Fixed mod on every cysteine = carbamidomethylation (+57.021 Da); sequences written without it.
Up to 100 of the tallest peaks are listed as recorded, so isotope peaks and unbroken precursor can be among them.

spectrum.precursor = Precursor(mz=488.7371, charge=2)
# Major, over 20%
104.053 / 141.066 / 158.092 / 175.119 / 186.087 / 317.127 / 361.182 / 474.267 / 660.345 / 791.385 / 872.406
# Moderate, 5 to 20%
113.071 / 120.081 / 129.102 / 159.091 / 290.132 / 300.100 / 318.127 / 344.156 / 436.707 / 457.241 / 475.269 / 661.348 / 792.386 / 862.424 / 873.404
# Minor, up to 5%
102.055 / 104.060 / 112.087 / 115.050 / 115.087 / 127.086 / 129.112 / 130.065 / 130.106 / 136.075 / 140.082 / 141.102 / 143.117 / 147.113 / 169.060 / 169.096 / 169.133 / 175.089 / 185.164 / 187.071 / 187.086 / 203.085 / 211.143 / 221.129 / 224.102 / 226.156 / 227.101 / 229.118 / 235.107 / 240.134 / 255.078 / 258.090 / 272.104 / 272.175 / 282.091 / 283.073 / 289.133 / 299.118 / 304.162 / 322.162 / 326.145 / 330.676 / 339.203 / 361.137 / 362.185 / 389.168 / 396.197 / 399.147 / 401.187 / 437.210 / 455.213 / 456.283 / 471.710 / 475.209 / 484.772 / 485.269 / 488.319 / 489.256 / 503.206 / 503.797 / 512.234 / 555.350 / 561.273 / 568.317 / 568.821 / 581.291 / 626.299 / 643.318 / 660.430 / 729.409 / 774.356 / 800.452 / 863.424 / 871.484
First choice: NAMWIGER (prob. 0.99)
PTMs: none; Chemical formula: C42H65N13O12S; Monoisotopic mass: 975.4596 Da; Matched intensity: 74%; Backbone bonds with an ion: 7 of 7; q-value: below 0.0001; Measured neutral mass: 975.460 Da; Stretches of unproven order: none
Assigned peaks: imm(E) at 102.055; imm(M) at 104.053; imm(R-17) at 112.087; imm(R) at 129.112; a2 at 158.092; imm(W) at 159.091; b2-17 at 169.060; internal AM-28 at 175.089; y1 at 175.119; b2 at 186.087; internal GE at 187.071; internal AM at 203.085; a3 at 289.133; internal MW-28 at 290.132; b3-18 at 299.118; b3-17 at 300.100; y2 at 304.162; b3 at 317.127; internal MW at 318.127; y5-17(2+) at 322.162; y5(2+) at 330.676; y3-17 at 344.156; y3 at 361.182; y3 isotope at 362.185; y6(2+) at 396.197; y4-17 at 457.241; y4 at 474.267; a4 at 475.209; y4 isotope at 475.269; b4 at 503.206; y5-17 at 643.318; y5 at 660.345; y5 isotope at 661.348; y6-17 at 774.356; y6 at 791.385; y6 isotope at 792.386; y7 at 862.424; y7 isotope at 863.424

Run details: Sample origin: Marchantia polymorpha. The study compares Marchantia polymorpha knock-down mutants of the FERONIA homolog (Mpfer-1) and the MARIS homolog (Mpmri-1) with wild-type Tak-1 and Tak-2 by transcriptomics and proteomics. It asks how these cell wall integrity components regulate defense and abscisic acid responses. Conditions of this sample: run type: fraction series; material: thallus with rhizoids; pooled conditions: Tak-1, Tak-2, Mpfer-1, Mpmri-1; extract: strong cation exchange fractionation; fraction: SCX fraction 8. Cleaved with trypsin. Spectra from Q Exactive Plus, fragmentation method HCD.